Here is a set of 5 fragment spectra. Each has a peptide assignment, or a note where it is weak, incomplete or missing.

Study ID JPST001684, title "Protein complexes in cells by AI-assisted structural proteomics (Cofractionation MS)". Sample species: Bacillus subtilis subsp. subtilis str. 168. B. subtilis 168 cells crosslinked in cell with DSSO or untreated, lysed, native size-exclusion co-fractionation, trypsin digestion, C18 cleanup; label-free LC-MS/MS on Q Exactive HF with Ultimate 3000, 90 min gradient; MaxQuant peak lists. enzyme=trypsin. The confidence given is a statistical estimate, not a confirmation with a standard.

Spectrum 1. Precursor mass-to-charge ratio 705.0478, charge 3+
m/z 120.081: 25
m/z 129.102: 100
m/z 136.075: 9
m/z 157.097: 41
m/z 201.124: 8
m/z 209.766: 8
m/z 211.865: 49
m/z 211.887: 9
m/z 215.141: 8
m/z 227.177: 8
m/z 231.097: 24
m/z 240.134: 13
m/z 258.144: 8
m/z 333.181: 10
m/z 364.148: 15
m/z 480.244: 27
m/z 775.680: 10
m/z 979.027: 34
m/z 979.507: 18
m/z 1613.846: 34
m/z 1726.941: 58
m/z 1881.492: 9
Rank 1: GVTELTAEERLLHAIFGEK
Estimated confidence: good
Next best: none
Molecular formula: C94H153N25O30
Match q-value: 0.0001
Measured neutral mass: 2112.122 Da
Assigned peaks:
m/z 120.081: 25 imm. F
m/z 129.102: 100 a2
m/z 136.075: 9 unknown
m/z 157.097: 41 b2
m/z 201.124: 8 internal VT
m/z 209.766: 8 unknown
m/z 211.865: 49 unknown
m/z 211.887: 9 unknown
m/z 215.141: 8 unknown
m/z 227.177: 8 internal LL
m/z 231.097: 24 internal TE
m/z 240.134: 13 b3-H2O
m/z 258.144: 8 b3
m/z 333.181: 10 y3
m/z 364.148: 15 unknown
m/z 480.244: 27 y4
m/z 775.680: 10 unknown
m/z 979.027: 34 y17++
m/z 979.507: 18 unknown
m/z 1613.846: 34 y14
m/z 1726.941: 58 y15
m/z 1881.492: 9 unknown

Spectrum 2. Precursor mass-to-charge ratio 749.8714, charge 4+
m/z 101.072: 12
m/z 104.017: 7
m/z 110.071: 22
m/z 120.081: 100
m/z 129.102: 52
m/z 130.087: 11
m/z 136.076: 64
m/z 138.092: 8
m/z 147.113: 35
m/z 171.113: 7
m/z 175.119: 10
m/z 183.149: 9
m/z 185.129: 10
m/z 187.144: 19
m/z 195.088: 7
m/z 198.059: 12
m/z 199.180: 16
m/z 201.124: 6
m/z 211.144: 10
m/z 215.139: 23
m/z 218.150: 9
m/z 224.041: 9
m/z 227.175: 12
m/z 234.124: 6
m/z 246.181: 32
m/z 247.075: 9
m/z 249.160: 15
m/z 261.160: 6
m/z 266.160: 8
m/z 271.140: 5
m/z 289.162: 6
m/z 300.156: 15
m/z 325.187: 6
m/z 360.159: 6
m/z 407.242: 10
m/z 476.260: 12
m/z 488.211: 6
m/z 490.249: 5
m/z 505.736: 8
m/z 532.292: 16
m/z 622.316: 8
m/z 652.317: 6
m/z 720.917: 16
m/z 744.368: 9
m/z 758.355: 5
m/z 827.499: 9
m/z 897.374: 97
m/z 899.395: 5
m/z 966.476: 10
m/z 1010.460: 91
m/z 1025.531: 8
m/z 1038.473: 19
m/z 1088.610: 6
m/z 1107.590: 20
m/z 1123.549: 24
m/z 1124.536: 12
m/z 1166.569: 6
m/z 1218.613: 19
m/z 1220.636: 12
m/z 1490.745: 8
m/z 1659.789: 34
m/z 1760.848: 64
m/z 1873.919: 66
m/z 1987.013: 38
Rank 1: RESDFDFLLLTGDIAHKGDVYNEDVK
Estimated confidence: firm
Next best: none
Molecular formula: C133H202N34O45
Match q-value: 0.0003
Measured neutral mass: 2995.456 Da
Assigned peaks:
m/z 101.072: 12 unknown
m/z 104.017: 7 unknown
m/z 110.071: 22 imm. H
m/z 120.081: 100 imm. F
m/z 129.102: 52 y1-H2O
m/z 130.087: 11 y1-NH3
m/z 136.076: 64 imm. Y
m/z 138.092: 8 unknown
m/z 147.113: 35 y1
m/z 171.113: 7 unknown
m/z 175.119: 10 unknown
m/z 183.149: 9 unknown
m/z 185.129: 10 internal IA
m/z 187.144: 19 internal LT-CO
m/z 195.088: 7 unknown
m/z 198.059: 12 unknown
m/z 199.180: 16 internal LL-CO
m/z 201.124: 6 unknown
m/z 211.144: 10 unknown
m/z 215.139: 23 internal LT
m/z 218.150: 9 unknown
m/z 224.041: 9 unknown
m/z 227.175: 12 internal LL
m/z 234.124: 6 unknown
m/z 246.181: 32 y2
m/z 247.075: 9 unknown
m/z 249.160: 15 unknown
m/z 261.160: 6 internal FL
m/z 266.160: 8 internal HK
m/z 271.140: 5 unknown
m/z 289.162: 6 unknown
m/z 300.156: 15 internal DIA
m/z 325.187: 6 unknown
m/z 360.159: 6 unknown
m/z 407.242: 10 unknown
m/z 476.260: 12 unknown
m/z 488.211: 6 b4
m/z 490.249: 5 y4
m/z 505.736: 8 b8++
m/z 532.292: 16 unknown
m/z 622.316: 8 unknown
m/z 652.317: 6 y11++
m/z 720.917: 16 unknown
m/z 744.368: 9 unknown
m/z 758.355: 5 unknown
m/z 827.499: 9 unknown
m/z 897.374: 97 b7
m/z 899.395: 5 unknown
m/z 966.476: 10 unknown
m/z 1010.460: 91 b8
m/z 1025.531: 8 unknown
m/z 1038.473: 19 y9
m/z 1088.610: 6 unknown
m/z 1107.590: 20 unknown
m/z 1123.549: 24 b9
m/z 1124.536: 12 unknown
m/z 1166.569: 6 y10
m/z 1218.613: 19 b10-H2O
m/z 1220.636: 12 unknown
m/z 1490.745: 8 unknown
m/z 1659.789: 34 y15
m/z 1760.848: 64 y16
m/z 1873.919: 66 y17
m/z 1987.013: 38 y18

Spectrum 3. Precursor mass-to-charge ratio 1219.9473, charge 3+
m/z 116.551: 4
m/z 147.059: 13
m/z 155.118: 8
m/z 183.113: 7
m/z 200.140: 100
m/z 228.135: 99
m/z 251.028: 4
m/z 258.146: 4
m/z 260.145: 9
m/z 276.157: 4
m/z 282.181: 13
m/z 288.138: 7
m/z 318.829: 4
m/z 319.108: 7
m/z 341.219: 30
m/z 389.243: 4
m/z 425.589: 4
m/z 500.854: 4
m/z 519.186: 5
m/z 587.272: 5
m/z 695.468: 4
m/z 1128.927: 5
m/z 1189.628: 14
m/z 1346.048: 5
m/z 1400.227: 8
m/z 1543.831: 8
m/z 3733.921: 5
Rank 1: NIIC[+71.0371]SGAEPLAVTDNLNFGNPEKPEIFWQIEK
Estimated confidence: tentative
Next best: none
Measured neutral mass: 3656.820 Da
Assigned peaks:
m/z 116.551: 4 unknown
m/z 147.059: 13 unknown
m/z 155.118: 8 unknown
m/z 183.113: 7 unknown
m/z 200.140: 100 a2
m/z 228.135: 99 b2
m/z 251.028: 4 unknown
m/z 258.146: 4 y2-H2O
m/z 260.145: 9 internal IC[+71.0371]-CO
m/z 276.157: 4 y2
m/z 282.181: 13 internal PLA
m/z 288.138: 7 internal IC[+71.0371]
m/z 318.829: 4 unknown
m/z 319.108: 7 internal C[+71.0371]SG
m/z 341.219: 30 b3
m/z 389.243: 4 y3
m/z 425.589: 4 unknown
m/z 500.854: 4 unknown
m/z 519.186: 5 unknown
m/z 587.272: 5 unknown
m/z 695.468: 4 unknown
m/z 1128.927: 5 unknown
m/z 1189.628: 14 y9
m/z 1346.048: 5 unknown
m/z 1400.227: 8 y24++
m/z 1543.831: 8 y12
m/z 3733.921: 5 unknown

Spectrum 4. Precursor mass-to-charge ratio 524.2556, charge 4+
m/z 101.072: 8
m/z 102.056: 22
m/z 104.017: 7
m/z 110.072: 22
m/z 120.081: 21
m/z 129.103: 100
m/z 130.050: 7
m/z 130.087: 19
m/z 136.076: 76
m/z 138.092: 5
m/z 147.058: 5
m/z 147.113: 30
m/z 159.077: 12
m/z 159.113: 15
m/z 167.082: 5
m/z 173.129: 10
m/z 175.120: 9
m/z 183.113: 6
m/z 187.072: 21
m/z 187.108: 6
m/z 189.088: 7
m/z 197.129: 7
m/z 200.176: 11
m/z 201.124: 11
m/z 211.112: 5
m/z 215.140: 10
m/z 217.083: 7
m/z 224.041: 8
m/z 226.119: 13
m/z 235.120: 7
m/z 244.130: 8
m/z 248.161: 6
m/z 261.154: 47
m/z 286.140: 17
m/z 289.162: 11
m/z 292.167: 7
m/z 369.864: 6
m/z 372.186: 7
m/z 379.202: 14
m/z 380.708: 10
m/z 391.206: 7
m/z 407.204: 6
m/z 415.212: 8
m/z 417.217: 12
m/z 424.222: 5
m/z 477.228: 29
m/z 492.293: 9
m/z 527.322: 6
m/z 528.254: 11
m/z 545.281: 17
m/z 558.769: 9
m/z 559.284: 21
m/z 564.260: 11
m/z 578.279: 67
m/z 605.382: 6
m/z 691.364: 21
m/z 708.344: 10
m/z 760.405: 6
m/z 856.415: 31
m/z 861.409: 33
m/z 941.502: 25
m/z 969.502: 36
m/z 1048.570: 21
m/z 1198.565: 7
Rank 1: YKPHGVC[+71.0371]LM[+15.9949]TGEITSENK
Estimated confidence: good
Next best: none
Measured neutral mass: 2092.993 Da
Assigned peaks:
m/z 101.072: 8 unknown
m/z 102.056: 22 imm. E
m/z 104.017: 7 unknown
m/z 110.072: 22 imm. H
m/z 120.081: 21 unknown
m/z 129.103: 100 y1-H2O
m/z 130.050: 7 unknown
m/z 130.087: 19 y1-NH3
m/z 136.076: 76 imm. Y
m/z 138.092: 5 unknown
m/z 147.058: 5 unknown
m/z 147.113: 30 y1
m/z 159.077: 12 internal TG
m/z 159.113: 15 unknown
m/z 167.082: 5 unknown
m/z 173.129: 10 unknown
m/z 175.120: 9 unknown
m/z 183.113: 6 unknown
m/z 187.072: 21 internal GE
m/z 187.108: 6 unknown
m/z 189.088: 7 internal TS
m/z 197.129: 7 internal IT-H2O
m/z 200.176: 11 unknown
m/z 201.124: 11 unknown
m/z 211.112: 5 unknown
m/z 215.140: 10 internal IT
m/z 217.083: 7 internal SE
m/z 224.041: 8 unknown
m/z 226.119: 13 unknown
m/z 235.120: 7 internal PH
m/z 244.130: 8 y2-NH3
m/z 248.161: 6 unknown
m/z 261.154: 47 y2
m/z 286.140: 17 b7+++
m/z 289.162: 11 unknown
m/z 292.167: 7 b2
m/z 369.864: 6 unknown
m/z 372.186: 7 b3-NH3
m/z 379.202: 14 unknown
m/z 380.708: 10 unknown
m/z 391.206: 7 unknown
m/z 407.204: 6 unknown
m/z 415.212: 8 unknown
m/z 417.217: 12 unknown
m/z 424.222: 5 unknown
m/z 477.228: 29 y4
m/z 492.293: 9 unknown
m/z 527.322: 6 unknown
m/z 528.254: 11 unknown
m/z 545.281: 17 unknown
m/z 558.769: 9 b9++
m/z 559.284: 21 unknown
m/z 564.260: 11 unknown
m/z 578.279: 67 y5
m/z 605.382: 6 unknown
m/z 691.364: 21 y6
m/z 708.344: 10 unknown
m/z 760.405: 6 unknown
m/z 856.415: 31 b7
m/z 861.409: 33 unknown
m/z 941.502: 25 a8
m/z 969.502: 36 b8
m/z 1048.570: 21 unknown
m/z 1198.565: 7 unknown

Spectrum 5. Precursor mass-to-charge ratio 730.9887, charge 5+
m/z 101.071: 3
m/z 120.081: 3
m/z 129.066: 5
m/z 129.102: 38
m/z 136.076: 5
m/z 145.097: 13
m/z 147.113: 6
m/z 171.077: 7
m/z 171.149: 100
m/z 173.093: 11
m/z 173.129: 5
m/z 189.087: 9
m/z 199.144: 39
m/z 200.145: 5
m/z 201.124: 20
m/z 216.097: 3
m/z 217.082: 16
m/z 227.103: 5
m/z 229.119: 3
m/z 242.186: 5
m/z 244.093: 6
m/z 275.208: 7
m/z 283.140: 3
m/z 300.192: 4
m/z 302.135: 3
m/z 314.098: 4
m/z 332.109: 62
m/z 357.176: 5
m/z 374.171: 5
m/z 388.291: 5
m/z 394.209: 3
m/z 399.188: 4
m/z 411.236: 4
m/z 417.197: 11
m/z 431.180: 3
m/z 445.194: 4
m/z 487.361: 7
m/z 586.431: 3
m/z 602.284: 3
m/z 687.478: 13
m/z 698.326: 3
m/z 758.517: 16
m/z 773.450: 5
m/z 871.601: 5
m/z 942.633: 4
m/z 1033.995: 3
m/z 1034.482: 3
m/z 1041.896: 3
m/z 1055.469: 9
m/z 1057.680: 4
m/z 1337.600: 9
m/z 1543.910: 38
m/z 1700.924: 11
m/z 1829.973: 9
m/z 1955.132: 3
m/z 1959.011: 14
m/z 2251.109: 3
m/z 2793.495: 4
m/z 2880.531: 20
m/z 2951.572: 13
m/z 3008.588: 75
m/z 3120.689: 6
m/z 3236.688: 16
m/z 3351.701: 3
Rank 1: VVTDDIGASYYRPEMPNAKPEFIDALATVVLKK
Estimated confidence: firm
Next best: none
Molecular formula: C166H264N40O50S
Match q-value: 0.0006
Measured neutral mass: 3649.907 Da
Assigned peaks:
m/z 101.071: 3 internal GA-CO
m/z 120.081: 3 imm. F
m/z 129.066: 5 internal GA
m/z 129.102: 38 y1-H2O
m/z 136.076: 5 imm. Y
m/z 145.097: 13 internal AT-CO
m/z 147.113: 6 y1
m/z 171.077: 7 unknown
m/z 171.149: 100 a2
m/z 173.093: 11 internal AT
m/z 173.129: 5 internal VT-CO
m/z 189.087: 9 internal TD-CO
m/z 199.144: 39 b2
m/z 200.145: 5 unknown
m/z 201.124: 20 internal VT
m/z 216.097: 3 internal GAS
m/z 217.082: 16 internal TD
m/z 227.103: 5 internal PE
m/z 229.119: 3 internal DI
m/z 242.186: 5 internal LK
m/z 244.093: 6 unknown
m/z 275.208: 7 y2
m/z 283.140: 3 internal PNA
m/z 300.192: 4 b3
m/z 302.135: 3 unknown
m/z 314.098: 4 internal TDD-H2O
m/z 332.109: 62 internal TDD
m/z 357.176: 5 internal DIGA
m/z 374.171: 5 internal PEF
m/z 388.291: 5 y3
m/z 394.209: 3 unknown
m/z 399.188: 4 unknown
m/z 411.236: 4 internal PNAK
m/z 417.197: 11 unknown
m/z 431.180: 3 internal VTDD
m/z 445.194: 4 internal TDDI
m/z 487.361: 7 y4
m/z 586.431: 3 y5
m/z 602.284: 3 internal PEFID
m/z 687.478: 13 y6
m/z 698.326: 3 unknown
m/z 758.517: 16 y7
m/z 773.450: 5 unknown
m/z 871.601: 5 y8
m/z 942.633: 4 y9
m/z 1033.995: 3 unknown
m/z 1034.482: 3 unknown
m/z 1041.896: 3 unknown
m/z 1055.469: 9 unknown
m/z 1057.680: 4 unknown
m/z 1337.600: 9 unknown
m/z 1543.910: 38 y14
m/z 1700.924: 11 unknown
m/z 1829.973: 9 unknown
m/z 1955.132: 3 unknown
m/z 1959.011: 14 unknown
m/z 2251.109: 3 unknown
m/z 2793.495: 4 y24
m/z 2880.531: 20 y25
m/z 2951.572: 13 y26
m/z 3008.588: 75 y27
m/z 3120.689: 6 unknown
m/z 3236.688: 16 y29
m/z 3351.701: 3 y30